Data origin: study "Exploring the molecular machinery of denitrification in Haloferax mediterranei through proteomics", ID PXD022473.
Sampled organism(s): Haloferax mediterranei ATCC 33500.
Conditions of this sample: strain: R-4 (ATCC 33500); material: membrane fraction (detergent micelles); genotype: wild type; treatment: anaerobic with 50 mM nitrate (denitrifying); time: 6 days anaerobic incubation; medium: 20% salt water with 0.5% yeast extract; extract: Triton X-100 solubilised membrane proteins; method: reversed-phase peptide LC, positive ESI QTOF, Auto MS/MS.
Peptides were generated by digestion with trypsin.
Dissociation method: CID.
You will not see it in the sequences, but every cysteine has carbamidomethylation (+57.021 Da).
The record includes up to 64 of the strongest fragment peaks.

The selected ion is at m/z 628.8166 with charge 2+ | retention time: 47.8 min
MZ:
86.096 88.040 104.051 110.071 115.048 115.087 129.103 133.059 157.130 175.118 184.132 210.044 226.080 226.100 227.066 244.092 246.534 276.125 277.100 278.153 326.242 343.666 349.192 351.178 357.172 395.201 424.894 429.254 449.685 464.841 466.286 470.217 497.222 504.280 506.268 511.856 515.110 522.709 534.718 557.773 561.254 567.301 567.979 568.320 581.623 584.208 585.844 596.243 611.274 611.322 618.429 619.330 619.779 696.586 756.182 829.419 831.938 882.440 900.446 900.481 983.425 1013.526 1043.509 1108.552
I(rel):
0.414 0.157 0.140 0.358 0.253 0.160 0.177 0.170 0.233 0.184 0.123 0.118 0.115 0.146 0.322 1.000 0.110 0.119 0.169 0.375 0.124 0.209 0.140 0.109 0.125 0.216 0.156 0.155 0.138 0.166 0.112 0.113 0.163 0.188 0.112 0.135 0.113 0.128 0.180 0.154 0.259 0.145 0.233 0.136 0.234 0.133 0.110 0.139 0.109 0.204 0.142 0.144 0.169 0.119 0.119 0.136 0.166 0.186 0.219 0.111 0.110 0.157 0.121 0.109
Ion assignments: y2 (278.153); y4 (506.268); y7 (829.419); y8 (900.446); y9 (1013.526); b2 (244.092); b3 (357.172); y1-H2O (129.103); y8-H2O (882.440); b2-H2O (226.080); b2-NH3 (227.066); a1 (88.040); internal ASVH (395.201); imm(L/I) (86.096); imm(M) (104.051); imm(H) (110.071)
Best candidate: DQLASVHIN[+0.9840]MK, 95%
PTMs: deamidation on N9
Chemical formula: C53H89N15O18S
Calculated mass: 1255.6231 Da
Source protein: ABC transporter substrate-binding protein (dppA, I3R0P6)
Location: 458-468
Protein's organism: Haloferax mediterranei
Measured neutral mass: 1255.619 Da